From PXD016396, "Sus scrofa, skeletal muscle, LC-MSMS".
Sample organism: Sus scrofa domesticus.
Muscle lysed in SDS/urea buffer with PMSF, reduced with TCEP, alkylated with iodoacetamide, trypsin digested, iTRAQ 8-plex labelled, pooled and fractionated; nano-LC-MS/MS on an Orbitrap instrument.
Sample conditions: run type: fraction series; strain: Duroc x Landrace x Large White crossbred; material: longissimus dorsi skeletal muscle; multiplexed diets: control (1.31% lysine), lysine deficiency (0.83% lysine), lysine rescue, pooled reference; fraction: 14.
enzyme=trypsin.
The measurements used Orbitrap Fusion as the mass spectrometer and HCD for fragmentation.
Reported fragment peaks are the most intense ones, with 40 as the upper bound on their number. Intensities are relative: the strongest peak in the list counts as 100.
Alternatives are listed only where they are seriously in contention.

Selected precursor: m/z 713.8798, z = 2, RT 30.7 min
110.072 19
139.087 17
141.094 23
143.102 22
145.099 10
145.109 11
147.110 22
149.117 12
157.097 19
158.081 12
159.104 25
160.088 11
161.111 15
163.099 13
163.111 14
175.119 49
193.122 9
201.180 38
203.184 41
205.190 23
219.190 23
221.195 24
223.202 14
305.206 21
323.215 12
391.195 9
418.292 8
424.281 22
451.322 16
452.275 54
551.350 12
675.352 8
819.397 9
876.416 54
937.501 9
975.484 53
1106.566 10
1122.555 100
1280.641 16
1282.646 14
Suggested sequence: (+304.21)-FVGGSGQVSER (prob. 99%)
Chemical formula: C54[13C]7H99N18[15N]O20; Monoisotopic mass: 1425.7519 Da; Error: -4.8 ppm; Intensity explained: 31%; Bond coverage: 6 of 10; Order taken from the database: G4-Q7, S9-E10
Marked peaks: y1 175.119, y3 391.195, y8 819.397, y9 876.416, y10 975.484, b1 452.275, b2 551.350, b7 937.501, b9-17 1106.566, a1 424.281